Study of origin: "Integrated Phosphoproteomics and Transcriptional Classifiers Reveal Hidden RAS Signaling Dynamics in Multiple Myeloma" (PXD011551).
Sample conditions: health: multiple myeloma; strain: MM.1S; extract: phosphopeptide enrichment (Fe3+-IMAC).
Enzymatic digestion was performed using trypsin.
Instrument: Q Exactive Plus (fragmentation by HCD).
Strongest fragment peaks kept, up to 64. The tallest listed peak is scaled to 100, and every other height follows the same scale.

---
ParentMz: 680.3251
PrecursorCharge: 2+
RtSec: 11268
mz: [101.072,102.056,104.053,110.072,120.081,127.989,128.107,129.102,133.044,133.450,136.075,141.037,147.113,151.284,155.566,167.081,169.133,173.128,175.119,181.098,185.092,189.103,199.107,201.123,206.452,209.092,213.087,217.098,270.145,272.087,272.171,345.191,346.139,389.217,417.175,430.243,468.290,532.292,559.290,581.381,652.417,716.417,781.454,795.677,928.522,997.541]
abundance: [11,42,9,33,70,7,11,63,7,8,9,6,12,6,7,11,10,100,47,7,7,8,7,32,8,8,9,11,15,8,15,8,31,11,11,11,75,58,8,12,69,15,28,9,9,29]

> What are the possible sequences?
TVS[+79.9663]FEALPIM[+15.9949]R (high, 98%)

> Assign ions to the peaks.
a(2)	173.128
y(4)-CH4SO	468.290
F immonium	120.081
y(6)-CH4SO	652.417
y(4)	532.292
y(1)	175.119
E immonium	102.056
b(2)	201.123
y(7)-CH4SO	781.454
b(3)-H3PO4	270.145
y(6)	716.417
y(5)-CH4SO	581.381
y(8)-CH4SO	928.522
M immonium	104.053

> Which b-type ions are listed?
b2.

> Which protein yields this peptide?
Serine/threonine-protein phosphatase 6 regulatory ankyrin repeat subunit A (ANKRD28, O15084), residues 1009 to 1019.

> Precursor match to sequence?
The error is +3.8 ppm relative to the theoretical m/z of 680.3225.